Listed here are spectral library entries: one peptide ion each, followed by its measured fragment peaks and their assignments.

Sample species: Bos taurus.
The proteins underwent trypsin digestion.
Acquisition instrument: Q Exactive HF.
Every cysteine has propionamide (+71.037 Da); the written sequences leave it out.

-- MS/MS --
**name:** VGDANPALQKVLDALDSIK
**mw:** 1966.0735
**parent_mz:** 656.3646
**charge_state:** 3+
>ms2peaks
136.075 (20)
141.102 (12) (int. PA-CO)
143.118 (10)
147.113 (43) (y1)
157.097 (23) (b2)
159.091 (9)
159.113 (15)
169.098 (34) (int. PA)
173.128 (11) (int. SI-CO)
175.119 (26)
183.113 (9) (int. SI-H2O)
183.149 (12)
185.129 (9) (int. AL)
185.164 (16) (int. VL-CO)
186.087 (8) (int. AN)
187.071 (11) (int. DA)
201.123 (22) (int. SI)
211.144 (11)
213.159 (9) (int. VL)
215.138 (14)
228.134 (11)
229.118 (13) (int. LD)
233.164 (10)
240.134 (10)
243.134 (11)
244.092 (14) (int. GDA)
247.142 (10)
260.197 (12) (y2)
272.123 (35) (b3)
282.180 (16) (int. PAL)
283.142 (11)
303.569 (11)
315.168 (12) (a4)
343.160 (14) (b4)
347.228 (15) (y3)
358.136 (15) (int. GDAN)
410.239 (14) (int. PALQ)
412.181 (9)
440.177 (15) (b5-NH3)
457.200 (14) (b5)
462.254 (11) (y4)
537.232 (9) (b6-NH3)
538.336 (13) (int. PALQK)
575.329 (9) (y5)
611.323 (12)
628.355 (39) (y6-H2O)
638.315 (15)
646.379 (34) (y6)
654.315 (9)
755.946 (100) (y14++)
761.404 (34) (y7)
812.965 (21) (y15++)
832.905 (8)
848.478 (16) (y16++)
871.936 (9)
874.481 (44) (y8)
905.996 (25) (y17++)
925.511 (9) (y18-H2O++)
934.511 (72) (y18++)
973.556 (38) (y9)
1101.652 (19) (y10)
1229.701 (12) (y11)
1230.722 (8)
1510.833 (9)
Match confidence: secure, 99%